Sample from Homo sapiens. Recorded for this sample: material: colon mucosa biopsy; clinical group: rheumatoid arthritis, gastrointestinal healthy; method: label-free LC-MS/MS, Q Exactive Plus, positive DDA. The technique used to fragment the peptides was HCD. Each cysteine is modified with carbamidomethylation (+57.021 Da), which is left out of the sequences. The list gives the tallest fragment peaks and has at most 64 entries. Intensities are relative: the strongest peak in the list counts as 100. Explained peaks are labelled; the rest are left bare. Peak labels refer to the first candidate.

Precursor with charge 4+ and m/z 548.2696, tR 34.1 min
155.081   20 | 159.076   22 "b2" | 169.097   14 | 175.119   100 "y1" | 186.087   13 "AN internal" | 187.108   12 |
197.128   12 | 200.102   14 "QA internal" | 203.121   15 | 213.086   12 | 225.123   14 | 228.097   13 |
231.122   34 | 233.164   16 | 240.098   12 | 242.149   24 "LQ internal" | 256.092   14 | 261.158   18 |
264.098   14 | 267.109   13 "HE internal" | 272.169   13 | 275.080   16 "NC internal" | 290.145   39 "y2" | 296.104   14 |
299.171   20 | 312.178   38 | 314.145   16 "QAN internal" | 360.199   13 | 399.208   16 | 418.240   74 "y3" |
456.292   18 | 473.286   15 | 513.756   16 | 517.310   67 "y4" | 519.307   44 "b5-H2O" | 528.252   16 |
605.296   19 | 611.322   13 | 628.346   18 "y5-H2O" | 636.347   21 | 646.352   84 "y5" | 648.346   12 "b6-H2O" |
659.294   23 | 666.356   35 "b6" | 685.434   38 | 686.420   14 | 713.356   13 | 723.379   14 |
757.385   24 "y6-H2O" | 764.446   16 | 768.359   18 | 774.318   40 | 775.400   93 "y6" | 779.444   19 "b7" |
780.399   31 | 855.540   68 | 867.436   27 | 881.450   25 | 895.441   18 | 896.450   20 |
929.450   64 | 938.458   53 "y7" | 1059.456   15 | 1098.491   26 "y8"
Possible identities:
1. TGIKHELQANCYEEVKDR, 0.99
Mods: only the fixed ones
Elemental formula: C92H148N28O32S
Explained intensity: 47%
Cleavages seen: 11 of 17
Protein match: Cofilin-1 (CFL1, P23528)
Order not fixed by the main ion series: T1-G2, I3-E6, Q8-N10